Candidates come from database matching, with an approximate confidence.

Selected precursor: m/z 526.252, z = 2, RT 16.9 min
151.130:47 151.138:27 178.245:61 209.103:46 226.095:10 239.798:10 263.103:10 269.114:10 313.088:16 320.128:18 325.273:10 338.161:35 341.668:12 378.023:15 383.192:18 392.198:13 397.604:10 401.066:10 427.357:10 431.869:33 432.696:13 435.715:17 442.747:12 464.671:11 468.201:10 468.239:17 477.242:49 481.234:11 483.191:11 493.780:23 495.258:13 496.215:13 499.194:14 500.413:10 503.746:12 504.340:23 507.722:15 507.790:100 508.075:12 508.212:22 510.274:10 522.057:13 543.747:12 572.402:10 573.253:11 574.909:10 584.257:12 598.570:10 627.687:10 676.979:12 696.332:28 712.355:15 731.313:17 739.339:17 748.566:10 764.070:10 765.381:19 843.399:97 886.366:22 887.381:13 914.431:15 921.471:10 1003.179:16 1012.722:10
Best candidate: HAFGGNKASY [near certain, 99%]
Modifications: none; Explained intensity: 28%; Bond coverage: 7 of 9; Source protein: ATP-dependent RNA helicase DHX8 (DHX8, Q14562); Location: 541-550; Organism: Homo sapiens; Observed mass: 1050.489 Da; Stretches of unproven order: G4-N6
Peak identities:
| m/z | ion |
|---|---|
| 843.399 | y8 |
| 209.103 | b2 |
| 338.161 | b3-H2O |
| 696.332 | y7 |
| 765.381 | b8-H2O |
| 383.192 | b8-H2O 2+ |
| 435.715 | b9 2+ |
| 468.239 | y4 |
| 712.355 | b7 |
| 914.431 | y9 |
| 392.198 | b8 2+ |
| 584.257 | b6 |
| 269.114 | y2 |

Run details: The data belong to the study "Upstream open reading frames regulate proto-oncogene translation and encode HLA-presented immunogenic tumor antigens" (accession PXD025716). This sample is of Homo sapiens origin. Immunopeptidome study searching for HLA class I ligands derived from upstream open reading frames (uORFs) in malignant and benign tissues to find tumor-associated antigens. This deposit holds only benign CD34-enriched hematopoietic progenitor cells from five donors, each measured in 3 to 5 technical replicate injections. Measurement was carried out with no protease digestion. Fragmentation was carried out by CID.